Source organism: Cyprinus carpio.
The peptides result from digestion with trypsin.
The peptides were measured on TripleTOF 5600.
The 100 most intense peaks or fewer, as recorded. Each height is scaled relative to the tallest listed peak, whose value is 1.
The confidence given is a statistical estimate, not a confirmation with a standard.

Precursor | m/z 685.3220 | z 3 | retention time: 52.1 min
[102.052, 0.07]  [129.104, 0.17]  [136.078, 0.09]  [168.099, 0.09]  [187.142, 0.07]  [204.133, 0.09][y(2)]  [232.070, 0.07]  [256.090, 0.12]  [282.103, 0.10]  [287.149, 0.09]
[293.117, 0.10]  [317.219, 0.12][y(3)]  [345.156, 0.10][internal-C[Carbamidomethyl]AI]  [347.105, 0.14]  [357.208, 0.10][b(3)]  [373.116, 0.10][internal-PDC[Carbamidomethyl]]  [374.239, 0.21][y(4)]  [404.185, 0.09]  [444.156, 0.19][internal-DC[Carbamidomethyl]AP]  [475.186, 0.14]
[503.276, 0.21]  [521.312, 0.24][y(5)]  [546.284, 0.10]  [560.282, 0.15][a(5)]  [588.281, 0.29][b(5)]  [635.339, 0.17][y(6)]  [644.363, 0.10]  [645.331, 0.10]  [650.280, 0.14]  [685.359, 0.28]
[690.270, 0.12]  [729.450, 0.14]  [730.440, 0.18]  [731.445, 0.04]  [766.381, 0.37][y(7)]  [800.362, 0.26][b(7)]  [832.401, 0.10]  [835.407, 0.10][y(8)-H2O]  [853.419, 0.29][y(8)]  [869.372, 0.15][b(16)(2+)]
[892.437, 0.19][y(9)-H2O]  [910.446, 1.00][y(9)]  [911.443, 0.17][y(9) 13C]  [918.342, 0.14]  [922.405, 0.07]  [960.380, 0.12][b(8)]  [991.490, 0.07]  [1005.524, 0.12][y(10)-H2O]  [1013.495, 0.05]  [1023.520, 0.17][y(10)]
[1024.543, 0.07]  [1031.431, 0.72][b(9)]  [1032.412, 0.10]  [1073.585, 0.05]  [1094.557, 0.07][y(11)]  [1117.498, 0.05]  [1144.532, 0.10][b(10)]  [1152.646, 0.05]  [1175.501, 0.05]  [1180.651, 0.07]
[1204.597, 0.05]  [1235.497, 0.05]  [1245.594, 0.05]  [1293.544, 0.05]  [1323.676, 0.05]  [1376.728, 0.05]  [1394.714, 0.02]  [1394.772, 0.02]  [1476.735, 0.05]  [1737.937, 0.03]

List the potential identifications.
{"IKDC[Carbamidomethyl]APDC[Carbamidomethyl]AIGSMNFGIGK": "99%"}